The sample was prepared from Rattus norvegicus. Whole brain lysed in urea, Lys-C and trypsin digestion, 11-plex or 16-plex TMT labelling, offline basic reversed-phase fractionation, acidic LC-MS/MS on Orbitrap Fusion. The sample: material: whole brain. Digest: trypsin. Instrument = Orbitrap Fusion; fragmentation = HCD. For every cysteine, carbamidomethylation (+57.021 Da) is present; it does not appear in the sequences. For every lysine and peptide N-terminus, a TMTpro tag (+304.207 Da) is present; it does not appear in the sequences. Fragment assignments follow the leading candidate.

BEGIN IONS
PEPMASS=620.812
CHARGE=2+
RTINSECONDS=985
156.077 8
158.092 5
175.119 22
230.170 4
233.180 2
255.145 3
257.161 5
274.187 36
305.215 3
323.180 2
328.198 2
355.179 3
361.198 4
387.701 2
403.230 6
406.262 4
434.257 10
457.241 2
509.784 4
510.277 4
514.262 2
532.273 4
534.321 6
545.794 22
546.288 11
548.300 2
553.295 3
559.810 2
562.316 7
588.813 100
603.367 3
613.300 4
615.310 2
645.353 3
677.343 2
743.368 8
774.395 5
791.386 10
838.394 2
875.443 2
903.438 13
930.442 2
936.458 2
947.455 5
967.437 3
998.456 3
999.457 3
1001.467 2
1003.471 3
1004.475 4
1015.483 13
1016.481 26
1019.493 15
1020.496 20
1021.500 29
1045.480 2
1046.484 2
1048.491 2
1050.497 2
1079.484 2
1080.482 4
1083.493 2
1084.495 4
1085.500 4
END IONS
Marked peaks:
y1-NH3	158.092
y1	175.119
y2-NH3	257.161
y2	274.187
intact tag	305.215
y3	403.230
a1	406.262
b1	434.257
y4-H2O	514.262
y4	532.273
a2	534.321
b2	562.316
precursor-CH4SO 2+	588.813
y5-CH4SO	615.310
b3-CH4SO	645.353
y6-CH4SO	743.368
b4-CH4SO	774.395
b4	838.394
b5-CH4SO	903.438
b5	967.437
b6-H2O	1048.491
Top candidate: EQM(ox)EEVR (secure, 99%)
Calculated mass: 1239.6090 Da; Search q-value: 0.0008; Neutral mass: 1239.609 Da